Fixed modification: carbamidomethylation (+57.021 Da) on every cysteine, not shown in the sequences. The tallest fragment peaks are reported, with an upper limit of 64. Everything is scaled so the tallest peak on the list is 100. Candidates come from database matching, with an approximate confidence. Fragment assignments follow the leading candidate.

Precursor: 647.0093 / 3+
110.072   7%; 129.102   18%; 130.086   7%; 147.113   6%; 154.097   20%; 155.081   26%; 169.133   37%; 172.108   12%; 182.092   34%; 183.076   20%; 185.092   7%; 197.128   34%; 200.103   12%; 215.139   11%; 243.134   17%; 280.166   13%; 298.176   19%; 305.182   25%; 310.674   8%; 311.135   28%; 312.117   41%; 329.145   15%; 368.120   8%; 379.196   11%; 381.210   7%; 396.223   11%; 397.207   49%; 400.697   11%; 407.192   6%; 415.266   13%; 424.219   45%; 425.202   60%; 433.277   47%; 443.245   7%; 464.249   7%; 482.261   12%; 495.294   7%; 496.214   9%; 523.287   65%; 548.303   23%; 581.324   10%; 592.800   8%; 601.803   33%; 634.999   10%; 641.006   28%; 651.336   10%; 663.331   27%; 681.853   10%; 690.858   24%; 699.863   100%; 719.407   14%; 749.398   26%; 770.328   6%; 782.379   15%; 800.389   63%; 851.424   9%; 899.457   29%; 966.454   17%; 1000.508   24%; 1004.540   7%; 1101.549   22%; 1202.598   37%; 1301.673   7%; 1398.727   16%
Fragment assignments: 110.07: Imm-H, 129.10: y(1)-18, 130.09: y(1)-17, 147.11: y(1), 169.13: internal VP-28, 172.11: a(2), 182.09: b(2)-18, 183.08: b(2)-17, 197.13: internal VP, 200.10: b(2), 215.14: internal EI-28, 243.13: internal EI, 280.17: internal PVT-18, 298.18: internal PVT, 305.18: y(3), 311.14: b(3)-18, 312.12: b(3)-17, 329.15: b(3), 368.12: internal HDD, 400.70: y(7)^2, 415.27: y(4)-18, 424.22: b(4)-18, 425.20: b(4)-17, 433.28: y(4), 496.21: internal HDDK, 523.29: b(5)-18, 548.30: y(5), 592.80: y(11)-18^2, 601.80: y(11)^2, 641.01: prec-18^3, 651.34: y(12)^2, 663.33: y(6), 690.86: y(13)-18^2, 699.86: y(13)^2, 719.41: b(7)-18, 749.40: y(14)^2, 782.38: y(7)-18, 800.39: y(7), 899.46: y(8), 1000.51: y(9), 1101.55: y(10), 1202.60: y(11), 1301.67: y(12), 1398.73: y(13)
First choice: QAEIVPVTTTVHDDKGTK (confidence 99%)
Molecular formula: C83H139N23O30 | Monoisotopic mass: 1938.0058 Da | Bond coverage: 15 of 17

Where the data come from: organism=Homo sapiens. The fragments were produced by HCD.